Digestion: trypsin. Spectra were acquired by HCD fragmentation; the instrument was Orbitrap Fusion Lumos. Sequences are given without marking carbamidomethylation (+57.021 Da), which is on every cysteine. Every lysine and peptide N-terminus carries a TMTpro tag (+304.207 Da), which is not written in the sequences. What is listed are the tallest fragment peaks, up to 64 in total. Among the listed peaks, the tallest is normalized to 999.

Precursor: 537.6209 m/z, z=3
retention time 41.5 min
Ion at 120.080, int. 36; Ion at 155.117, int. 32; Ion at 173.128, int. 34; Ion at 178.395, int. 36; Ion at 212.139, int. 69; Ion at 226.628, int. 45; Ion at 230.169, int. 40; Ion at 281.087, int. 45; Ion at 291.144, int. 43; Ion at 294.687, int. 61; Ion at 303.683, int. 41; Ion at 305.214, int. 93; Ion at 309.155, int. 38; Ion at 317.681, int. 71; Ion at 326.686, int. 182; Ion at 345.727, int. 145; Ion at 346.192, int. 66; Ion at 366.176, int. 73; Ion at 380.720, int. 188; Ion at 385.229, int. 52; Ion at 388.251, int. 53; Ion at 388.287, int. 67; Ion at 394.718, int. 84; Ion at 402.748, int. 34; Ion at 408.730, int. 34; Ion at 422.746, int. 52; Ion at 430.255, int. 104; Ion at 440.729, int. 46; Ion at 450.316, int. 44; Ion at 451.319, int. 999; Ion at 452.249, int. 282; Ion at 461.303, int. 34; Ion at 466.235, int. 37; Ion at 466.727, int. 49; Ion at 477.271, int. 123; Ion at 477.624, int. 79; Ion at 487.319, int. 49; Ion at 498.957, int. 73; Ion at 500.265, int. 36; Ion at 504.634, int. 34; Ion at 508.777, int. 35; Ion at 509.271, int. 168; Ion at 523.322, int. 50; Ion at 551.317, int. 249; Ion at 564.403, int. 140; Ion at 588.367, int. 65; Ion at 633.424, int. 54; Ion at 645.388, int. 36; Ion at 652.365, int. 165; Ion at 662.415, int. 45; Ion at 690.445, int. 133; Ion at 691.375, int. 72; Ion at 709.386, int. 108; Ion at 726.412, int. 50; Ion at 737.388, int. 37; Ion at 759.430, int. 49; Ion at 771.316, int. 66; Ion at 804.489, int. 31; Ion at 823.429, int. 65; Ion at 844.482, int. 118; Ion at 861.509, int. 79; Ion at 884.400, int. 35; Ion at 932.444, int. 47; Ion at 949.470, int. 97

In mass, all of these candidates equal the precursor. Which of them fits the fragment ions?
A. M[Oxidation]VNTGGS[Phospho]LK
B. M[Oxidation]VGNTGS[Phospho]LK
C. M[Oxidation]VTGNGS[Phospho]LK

C

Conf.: 0.99
Marked peaks: 281.087 int. S[Phospho]L | 305.214 intact tag | 345.727 y4-H3PO4^2 | 394.718 y4^2 | 402.748 y5-H3PO4^2 | 451.319 y1 | 452.249 b1 | 487.319 b2-CH4SO | 523.322 a2 | 551.317 b2 | 564.403 y2 | 588.367 b3-CH4SO | 633.424 y3-H3PO4 | 645.388 b4-CH4SO | 652.365 b3 | 690.445 y4-H3PO4 | 691.375 b4-H2O | 709.386 b4 | 759.430 b5-CH4SO | 804.489 y5-H3PO4 | 823.429 b5 | 861.509 y6-H3PO4 | 949.470 b7-H3PO4